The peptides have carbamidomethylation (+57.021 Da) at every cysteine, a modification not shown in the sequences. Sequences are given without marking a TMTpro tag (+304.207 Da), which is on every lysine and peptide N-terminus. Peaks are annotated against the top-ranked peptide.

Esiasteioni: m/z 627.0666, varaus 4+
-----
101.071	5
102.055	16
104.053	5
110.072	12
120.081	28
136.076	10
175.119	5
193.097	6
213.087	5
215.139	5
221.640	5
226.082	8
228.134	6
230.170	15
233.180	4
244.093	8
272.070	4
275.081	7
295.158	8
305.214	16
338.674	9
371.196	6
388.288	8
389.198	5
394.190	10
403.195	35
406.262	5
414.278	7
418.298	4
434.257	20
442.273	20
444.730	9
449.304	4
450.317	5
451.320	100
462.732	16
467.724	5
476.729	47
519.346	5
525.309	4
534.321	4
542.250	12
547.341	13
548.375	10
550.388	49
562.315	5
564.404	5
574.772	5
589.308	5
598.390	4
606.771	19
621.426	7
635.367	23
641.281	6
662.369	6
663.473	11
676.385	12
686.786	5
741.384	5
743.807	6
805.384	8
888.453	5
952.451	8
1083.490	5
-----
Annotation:
451.320 → y1
550.388 → y2
663.473 → y3
442.273 → b1
221.640 → b1^2
589.308 → b2
295.158 → b2^2
338.674 → b3^2
805.384 → b4
403.195 → b4^2
952.451 → b5
476.729 → b5^2
1083.490 → b6
542.250 → b6^2
606.771 → b7^2
686.786 → b8^2
743.807 → b9^2
525.309 → b2-64
741.384 → b4-64
394.190 → b4-18^2
888.453 → b5-64
467.724 → b5-18^2
414.278 → a1
226.082 → internal-NE-18
228.134 → internal-NL
244.093 → internal-NE
275.081 → internal-CN
102.055 → imm(E)
104.053 → imm(M)
110.072 → imm(H)
120.081 → imm(F)
305.214 → whole tag
Candidate peptides:
1) HM(+15.99)SEFMECNLNELVK (confidence 0.99)
Modifications: oxidation on M2 | Calculated mass: 2504.2359 Da | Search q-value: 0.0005

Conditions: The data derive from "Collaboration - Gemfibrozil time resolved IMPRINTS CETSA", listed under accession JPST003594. The specimen is from Homo sapiens. PC3 cells treated with gemfibrozil or DMSO, heat-challenged at several temperatures, soluble proteins digested, TMT16 labelled and pooled per temperature, fractionated offline, analysed on a Q Exactive. Sample conditions: strain: PC3; fraction: 8. Digest: trypsin. MS instrument: Q Exactive | fragmentation: HCD.